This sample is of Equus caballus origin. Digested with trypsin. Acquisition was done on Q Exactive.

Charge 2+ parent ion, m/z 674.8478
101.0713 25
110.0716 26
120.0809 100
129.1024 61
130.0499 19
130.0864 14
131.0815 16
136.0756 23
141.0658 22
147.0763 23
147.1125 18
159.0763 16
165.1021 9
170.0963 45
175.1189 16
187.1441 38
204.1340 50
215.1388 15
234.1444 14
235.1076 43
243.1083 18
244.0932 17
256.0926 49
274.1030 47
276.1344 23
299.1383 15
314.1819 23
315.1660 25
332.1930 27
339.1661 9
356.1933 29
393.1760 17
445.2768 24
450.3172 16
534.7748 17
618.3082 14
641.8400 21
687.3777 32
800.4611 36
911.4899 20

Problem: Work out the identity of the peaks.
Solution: 147.1125 y1 +K | 204.1340 y2 +G | 332.1930 y3 +Q | 445.2768 y4 +L | 687.3777 y6 +NQ | 800.4611 y7 +L | 159.0763 b2 +AS | 274.1030 b3 +D | 129.1024 y1-H2O | 130.0864 y1-NH3 | 314.1819 y3-H2O | 315.1660 y3-NH3 | 911.4899 y8-NH3 | 141.0658 b2-H2O | 256.0926 b3-H2O | 131.0815 a2 | 243.1083 internal NQ | 276.1344 internal FQ | 356.1933 internal QLN | 101.0713 imm(Q) | 120.0809 imm(F)

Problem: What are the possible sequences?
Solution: ASDFQLNQLQGK
P(correct): 99%